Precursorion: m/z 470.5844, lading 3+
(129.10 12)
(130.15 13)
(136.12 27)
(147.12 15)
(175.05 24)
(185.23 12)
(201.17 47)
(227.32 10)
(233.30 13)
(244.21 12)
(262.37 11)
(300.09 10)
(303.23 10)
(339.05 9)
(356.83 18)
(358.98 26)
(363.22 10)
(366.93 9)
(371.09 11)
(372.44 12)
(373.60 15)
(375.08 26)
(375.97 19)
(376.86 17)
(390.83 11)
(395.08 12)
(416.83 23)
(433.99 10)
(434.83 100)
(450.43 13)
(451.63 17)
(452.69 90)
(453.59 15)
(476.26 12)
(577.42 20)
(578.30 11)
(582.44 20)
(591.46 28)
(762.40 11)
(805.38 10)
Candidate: DIVRDYATTLSR
Reliability: near certain
Modifications: none; Elemental formula: C60H100N18O21; Mass error: +0.2 ppm; Share of listed intensity explained: 26%; Backbone bonds with an ion: 6 of 11; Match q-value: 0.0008; Neutral mass: 1408.731 Da; Residues the ladder does not order: D1-I2, V3-Y6, L10-S11
Fragment ions:
175.05 → y1
375.08 → y3
476.26 → y4
577.42 → y5
591.46 → y10²⁺
762.40 → b6
201.17 → a2
300.09 → a3 or b5²⁺
136.12 → imm(Y)

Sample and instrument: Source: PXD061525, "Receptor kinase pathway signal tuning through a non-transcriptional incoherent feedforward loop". The sample analysed here came from Arabidopsis thaliana. Experimental condition: treatment: CLE45 peptide; material: seedlings; dose: 20 nM; time: 2 h treatment; extract: anti-GFP immunoprecipitate, MAKR5 gel band 60-100 kDa. Protease: trypsin. The mass spectrometer used for acquisition was Orbitrap Fusion. Fragments were measured at unit resolution, so match them within 0.5 m/z.